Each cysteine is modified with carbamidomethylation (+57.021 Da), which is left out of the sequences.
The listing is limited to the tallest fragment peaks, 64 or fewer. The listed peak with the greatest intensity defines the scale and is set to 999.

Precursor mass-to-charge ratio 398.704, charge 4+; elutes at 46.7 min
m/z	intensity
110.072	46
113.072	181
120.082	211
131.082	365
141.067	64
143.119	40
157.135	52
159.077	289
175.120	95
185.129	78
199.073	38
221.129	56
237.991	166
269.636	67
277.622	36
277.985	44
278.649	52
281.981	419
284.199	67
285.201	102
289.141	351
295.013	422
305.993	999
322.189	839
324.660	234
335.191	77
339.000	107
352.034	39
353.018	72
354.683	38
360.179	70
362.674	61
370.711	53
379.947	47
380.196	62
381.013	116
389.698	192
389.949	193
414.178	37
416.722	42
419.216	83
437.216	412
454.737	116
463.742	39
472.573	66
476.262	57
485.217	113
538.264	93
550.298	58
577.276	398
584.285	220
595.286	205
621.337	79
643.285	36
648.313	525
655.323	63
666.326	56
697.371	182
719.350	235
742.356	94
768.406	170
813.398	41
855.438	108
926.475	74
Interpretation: GTFEHAVLAAGTDFR
Conf.: high
Molecular formula: C71H106N20O22
Share of listed intensity explained: 56%
Peaks accounted for: 110.072 (Imm-H); 120.082 (Imm-F); 131.082 (a2); 141.067 (b2-H2O); 157.135 (internal LA-CO); 159.077 (b2); 175.120 (y1); 185.129 (internal LA); 269.636 (y4^2); 277.622 (b5-H2O^2); 284.199 (internal AVL); 289.141 (y5-H2O^2); 322.189 (y2); 324.660 (y6-H2O^2); 360.179 (y7-H2O^2); 362.674 (b7-H2O^2); 414.178 (internal FEH); 416.722 (y8-H2O^2); 419.216 (b8-H2O^2); 437.216 (y3); 454.737 (b9-H2O^2); 463.742 (b9^2); 485.217 (internal FEHA); 538.264 (y4); 577.276 (y5-H2O); 595.286 (y5); 643.285 (b6); 648.313 (y6-H2O); 666.326 (y6); 719.350 (y7-H2O); 742.356 (b7); 855.438 (b8); 926.475 (b9)

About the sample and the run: The sample was taken from Homo sapiens. Protease for the digest: trypsin. Which fragmentation method? HCD.